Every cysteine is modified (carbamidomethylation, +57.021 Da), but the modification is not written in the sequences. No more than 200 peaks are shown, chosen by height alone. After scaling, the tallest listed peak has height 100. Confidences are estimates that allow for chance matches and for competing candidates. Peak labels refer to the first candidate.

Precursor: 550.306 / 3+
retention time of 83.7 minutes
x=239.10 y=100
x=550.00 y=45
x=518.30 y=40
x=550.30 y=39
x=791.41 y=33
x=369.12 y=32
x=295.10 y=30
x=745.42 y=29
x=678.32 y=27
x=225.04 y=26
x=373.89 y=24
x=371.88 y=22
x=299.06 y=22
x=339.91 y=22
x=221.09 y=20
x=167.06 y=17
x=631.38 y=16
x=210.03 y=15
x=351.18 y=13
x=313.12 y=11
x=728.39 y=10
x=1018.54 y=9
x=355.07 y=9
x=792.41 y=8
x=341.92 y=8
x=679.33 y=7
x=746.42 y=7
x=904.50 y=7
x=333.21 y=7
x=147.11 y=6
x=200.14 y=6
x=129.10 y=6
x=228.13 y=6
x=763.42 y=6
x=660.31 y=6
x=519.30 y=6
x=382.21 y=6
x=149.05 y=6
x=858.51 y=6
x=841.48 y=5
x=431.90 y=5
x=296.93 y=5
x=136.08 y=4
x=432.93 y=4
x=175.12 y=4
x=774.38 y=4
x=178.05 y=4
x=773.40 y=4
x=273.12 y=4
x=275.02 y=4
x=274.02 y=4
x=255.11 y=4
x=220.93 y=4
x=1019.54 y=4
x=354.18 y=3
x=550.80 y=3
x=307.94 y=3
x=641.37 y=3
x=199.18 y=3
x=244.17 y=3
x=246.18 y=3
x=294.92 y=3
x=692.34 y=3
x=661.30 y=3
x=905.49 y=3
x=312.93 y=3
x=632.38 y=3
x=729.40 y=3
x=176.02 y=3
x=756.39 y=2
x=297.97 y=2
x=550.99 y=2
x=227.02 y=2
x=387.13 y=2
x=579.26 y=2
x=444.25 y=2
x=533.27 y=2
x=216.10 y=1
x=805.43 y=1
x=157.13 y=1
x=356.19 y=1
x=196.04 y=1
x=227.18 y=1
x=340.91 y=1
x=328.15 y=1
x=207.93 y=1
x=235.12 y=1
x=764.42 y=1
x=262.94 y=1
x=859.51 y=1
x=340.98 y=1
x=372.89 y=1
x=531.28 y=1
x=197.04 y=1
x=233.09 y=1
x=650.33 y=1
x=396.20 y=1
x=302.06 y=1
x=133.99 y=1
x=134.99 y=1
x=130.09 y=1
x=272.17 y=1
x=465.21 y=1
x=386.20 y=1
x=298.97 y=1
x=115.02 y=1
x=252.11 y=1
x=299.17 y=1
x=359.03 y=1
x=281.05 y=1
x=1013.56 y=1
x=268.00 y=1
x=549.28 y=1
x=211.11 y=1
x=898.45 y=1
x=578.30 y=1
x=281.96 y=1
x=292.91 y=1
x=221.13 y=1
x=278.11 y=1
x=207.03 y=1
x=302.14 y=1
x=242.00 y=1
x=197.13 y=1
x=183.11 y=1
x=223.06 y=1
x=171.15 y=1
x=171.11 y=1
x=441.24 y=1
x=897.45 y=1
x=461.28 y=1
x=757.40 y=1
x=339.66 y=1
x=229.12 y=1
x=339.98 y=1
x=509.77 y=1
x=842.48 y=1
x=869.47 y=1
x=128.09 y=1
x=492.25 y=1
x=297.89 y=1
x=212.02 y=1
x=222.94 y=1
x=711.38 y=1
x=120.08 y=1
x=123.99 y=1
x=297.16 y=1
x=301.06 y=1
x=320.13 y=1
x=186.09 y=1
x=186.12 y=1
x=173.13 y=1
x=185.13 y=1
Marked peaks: 147.11 y1 | 246.18 y2 | 333.21 y3 | 461.28 y4 | 518.30 y5 | 631.38 y6 | 745.42 y7 | 858.51 y8 | 351.18 b3 | 678.32 b6 | 339.66 b6^2 | 791.41 b7 | 396.20 b7^2 | 904.50 b8 | 1018.54 b9 | 509.77 b9^2 | 129.10 y1-H2O | 130.09 y1-NH3 | 444.25 y4-NH3 | 728.39 y7-NH3 | 841.48 y8-NH3 | 641.37 y12-NH3^2 | 660.31 b6-H2O | 661.30 b6-NH3 | 773.40 b7-H2O | 774.38 b7-NH3 | 186.12 a2 | 650.33 a6 | 763.42 a7 | 255.11 int(GQS-H2O) | 273.12 int(GQS) | 299.17 int(IGQ) | 328.15 int(PTE) | 386.20 int(IGQS) | 441.24 int(PTEI) | 465.21 int(HPTE) | 519.30 y5 isotope | 632.38 y6 isotope | 679.33 b6 isotope | 729.40 y7-NH3 isotope | 746.42 y7 isotope | 764.42 a7 isotope | 792.41 b7 isotope | 842.48 y8-NH3 isotope | 1019.54 b9 isotope
Candidate: VNHPTEILNIGQSVK
Estimated probability: 99%
Runners-up: none close
PTMs: none | Calculated monoisotopic mass: 1647.8944 Da | Matched intensity: 33% | Observed mass: 1647.896 Da | Residues the ladder does not order: V1-H3, P4-E6

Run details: Digestion: trypsin. The instrument used was Q Exactive.